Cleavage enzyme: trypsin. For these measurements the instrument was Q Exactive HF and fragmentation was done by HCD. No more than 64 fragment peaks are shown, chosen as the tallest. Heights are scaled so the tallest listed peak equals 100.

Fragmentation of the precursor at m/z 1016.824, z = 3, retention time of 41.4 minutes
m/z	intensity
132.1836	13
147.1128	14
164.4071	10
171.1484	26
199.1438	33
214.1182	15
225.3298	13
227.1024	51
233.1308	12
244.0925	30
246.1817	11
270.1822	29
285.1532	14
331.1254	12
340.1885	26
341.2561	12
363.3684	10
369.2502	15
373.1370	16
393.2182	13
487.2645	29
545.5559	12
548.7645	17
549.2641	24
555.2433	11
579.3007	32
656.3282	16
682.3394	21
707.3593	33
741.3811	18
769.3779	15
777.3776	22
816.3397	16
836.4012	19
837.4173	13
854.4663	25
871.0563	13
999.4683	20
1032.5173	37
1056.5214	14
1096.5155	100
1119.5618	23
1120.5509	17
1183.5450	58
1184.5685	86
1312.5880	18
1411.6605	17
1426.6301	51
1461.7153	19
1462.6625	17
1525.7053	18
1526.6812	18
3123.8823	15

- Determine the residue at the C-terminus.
  Lysine [K].

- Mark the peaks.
  y1 147.1128, y2 246.1817, y3 393.2182, y4 579.3007, y6 707.3593, y7 836.4012, y8 999.4683, y9 1096.5155, y9 2+ 548.7645, y10 1183.5450, y11 1312.5880, y12 1426.6301, y13 1525.7053, b2 199.1438, b3 270.1822, b4 369.2502, b7 741.3811, b8 854.4663, b10 1056.5214, b11 1184.5685, y9-CH4SO 1032.5173, a2 171.1484, a4 341.2561, internal-VN 214.1182, internal-PE 227.1024, internal-NE 244.0925, internal-SDQ 331.1254, internal-PEL 340.1885, internal-NEE 373.1370, internal-PELVNE 682.3394

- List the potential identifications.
  VVAVNEELSDQPELVNESPYEGAWM[Oxidation]VK
P(correct): 99%

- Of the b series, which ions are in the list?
  b2, b3, b4, b7, b8, b10 and b11.

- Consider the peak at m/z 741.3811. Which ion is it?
  mz=741.3811; ion=b7; description=the first 7 residues (VVAVNEE), charge 1+